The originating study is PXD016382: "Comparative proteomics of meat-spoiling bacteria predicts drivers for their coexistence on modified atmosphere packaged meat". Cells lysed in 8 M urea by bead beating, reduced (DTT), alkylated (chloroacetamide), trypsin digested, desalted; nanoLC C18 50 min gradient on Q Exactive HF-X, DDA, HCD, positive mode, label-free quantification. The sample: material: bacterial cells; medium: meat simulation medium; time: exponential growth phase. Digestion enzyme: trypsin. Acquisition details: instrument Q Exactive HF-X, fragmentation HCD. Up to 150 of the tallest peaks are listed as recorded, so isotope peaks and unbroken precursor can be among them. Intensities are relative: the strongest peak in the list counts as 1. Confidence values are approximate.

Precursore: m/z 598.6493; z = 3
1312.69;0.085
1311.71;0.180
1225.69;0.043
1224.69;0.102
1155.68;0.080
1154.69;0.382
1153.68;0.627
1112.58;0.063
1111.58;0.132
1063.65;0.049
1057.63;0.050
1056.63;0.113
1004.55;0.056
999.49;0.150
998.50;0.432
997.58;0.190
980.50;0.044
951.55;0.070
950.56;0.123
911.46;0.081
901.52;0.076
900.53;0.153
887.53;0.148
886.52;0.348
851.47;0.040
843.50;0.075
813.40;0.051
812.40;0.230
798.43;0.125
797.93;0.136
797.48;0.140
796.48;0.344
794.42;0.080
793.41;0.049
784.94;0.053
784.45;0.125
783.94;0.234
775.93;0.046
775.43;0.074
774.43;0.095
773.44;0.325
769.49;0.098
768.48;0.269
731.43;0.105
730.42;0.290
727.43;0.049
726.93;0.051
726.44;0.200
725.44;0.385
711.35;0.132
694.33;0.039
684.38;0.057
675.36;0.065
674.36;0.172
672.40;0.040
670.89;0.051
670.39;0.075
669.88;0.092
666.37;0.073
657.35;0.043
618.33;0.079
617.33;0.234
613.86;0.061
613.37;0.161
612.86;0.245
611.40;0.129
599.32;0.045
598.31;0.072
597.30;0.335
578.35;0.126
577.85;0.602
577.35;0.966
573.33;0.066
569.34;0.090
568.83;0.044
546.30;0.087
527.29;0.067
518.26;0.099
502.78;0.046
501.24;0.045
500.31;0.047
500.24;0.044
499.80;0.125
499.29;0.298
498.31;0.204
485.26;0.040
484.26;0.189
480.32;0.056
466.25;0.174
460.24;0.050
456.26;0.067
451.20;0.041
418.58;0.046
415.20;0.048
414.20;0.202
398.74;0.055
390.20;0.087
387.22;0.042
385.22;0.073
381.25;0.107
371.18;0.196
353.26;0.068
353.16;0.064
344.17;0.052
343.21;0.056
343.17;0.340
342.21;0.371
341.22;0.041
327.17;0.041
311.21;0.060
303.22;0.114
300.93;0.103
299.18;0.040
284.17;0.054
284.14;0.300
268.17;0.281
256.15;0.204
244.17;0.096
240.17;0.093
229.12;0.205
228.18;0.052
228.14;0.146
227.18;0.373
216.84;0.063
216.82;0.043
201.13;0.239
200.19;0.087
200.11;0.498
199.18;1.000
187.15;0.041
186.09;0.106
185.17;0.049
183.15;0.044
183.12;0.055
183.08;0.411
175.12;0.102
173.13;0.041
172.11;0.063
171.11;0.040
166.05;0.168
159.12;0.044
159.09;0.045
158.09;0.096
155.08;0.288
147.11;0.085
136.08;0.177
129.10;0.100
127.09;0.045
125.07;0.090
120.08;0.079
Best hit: AQPWSLISVTNPDTHK - 99%
Formula: C80H124N22O25 | Calculated monoisotopic mass: 1792.9108 Da | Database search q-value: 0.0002 | Organism: Leuconostoc gelidum | Observed mass: 1792.926 Da | Residues whose order the peaks leave open: A1-Q2, P3-W4, S5-L6, N11-D13
Peak assignments: 147.11 y1, 284.17 y2, 385.22 y3, 711.35 y6, 812.40 y7, 911.46 y8, 998.50 y9, 1111.58 y10, 1311.71 y12, 797.93 y14^2, 200.11 b2, 129.10 y1-18, 694.33 y6-17, 980.50 y9-18, 183.08 b2-17, 172.11 a2, 159.09 immonium W, 798.43 y14^2 isotope, 813.40 y7 isotope, 1112.58 y10 isotope